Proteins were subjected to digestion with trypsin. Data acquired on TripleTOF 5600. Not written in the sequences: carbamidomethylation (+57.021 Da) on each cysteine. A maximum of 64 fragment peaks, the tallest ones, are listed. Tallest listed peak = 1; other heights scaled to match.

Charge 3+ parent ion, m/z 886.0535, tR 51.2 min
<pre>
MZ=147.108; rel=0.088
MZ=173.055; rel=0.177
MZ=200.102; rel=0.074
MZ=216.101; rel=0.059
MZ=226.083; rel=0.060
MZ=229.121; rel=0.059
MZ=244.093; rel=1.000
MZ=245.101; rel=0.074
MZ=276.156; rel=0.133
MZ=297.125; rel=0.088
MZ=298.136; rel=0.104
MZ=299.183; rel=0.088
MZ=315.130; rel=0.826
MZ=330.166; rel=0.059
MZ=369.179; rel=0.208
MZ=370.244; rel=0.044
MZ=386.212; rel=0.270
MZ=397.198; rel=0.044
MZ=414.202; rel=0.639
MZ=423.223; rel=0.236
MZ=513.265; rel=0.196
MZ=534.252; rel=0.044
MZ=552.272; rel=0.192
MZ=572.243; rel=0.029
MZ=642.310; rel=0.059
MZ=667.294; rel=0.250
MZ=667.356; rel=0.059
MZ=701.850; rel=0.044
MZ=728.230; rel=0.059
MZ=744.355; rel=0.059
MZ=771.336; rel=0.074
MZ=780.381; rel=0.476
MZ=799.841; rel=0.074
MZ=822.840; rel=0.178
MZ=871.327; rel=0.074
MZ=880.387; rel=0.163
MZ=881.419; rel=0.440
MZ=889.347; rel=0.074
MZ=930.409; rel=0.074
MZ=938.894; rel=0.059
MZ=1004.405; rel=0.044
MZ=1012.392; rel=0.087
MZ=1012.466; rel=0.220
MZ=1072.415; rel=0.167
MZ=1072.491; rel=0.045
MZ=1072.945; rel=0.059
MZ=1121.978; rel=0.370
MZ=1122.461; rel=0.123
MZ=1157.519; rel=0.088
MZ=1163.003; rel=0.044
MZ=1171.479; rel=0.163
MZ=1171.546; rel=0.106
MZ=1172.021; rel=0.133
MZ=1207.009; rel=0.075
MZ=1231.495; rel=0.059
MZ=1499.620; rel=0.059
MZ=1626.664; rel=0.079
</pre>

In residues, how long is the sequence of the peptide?
23 residues.

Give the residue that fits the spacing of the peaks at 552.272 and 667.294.
The distance between the peaks is 115.022, which fits the residue mass of aspartate (D), 115.027.

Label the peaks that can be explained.
244.09 → b3
315.13 → b4
414.20 → b5
780.38 → y6
881.42 → y7
1121.98 → y18++
667.29 → y5
423.22 → y3
1012.47 → y8
513.27 → b6
552.27 → y4
822.84 → b15++
173.06 → b2
880.39 → parent-NH3+++
276.16 → y2
297.13 → b4-H2O
1157.52 → b11
1626.66 → b15-H2O
200.10 → int(GAA)
226.08 → b3-H2O
216.10 → a3
330.17 → int(TLD)
642.31 → b7
938.89 → b17++
1499.62 → y12
534.25 → y4-H2O
1163.00 → y19-NH3++

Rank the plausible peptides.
{"DGAAVVEEEKEEDNEMTLDEFEK": 0.99}

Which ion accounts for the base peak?
That's b3 at m/z 244.093, in other words the first 3 residues (DGA), charge 1+.

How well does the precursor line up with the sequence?
The calculated value is m/z 886.0533, and the resulting error is +0.2 ppm.

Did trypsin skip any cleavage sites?
The chain stayed uncut after K10, which makes 1.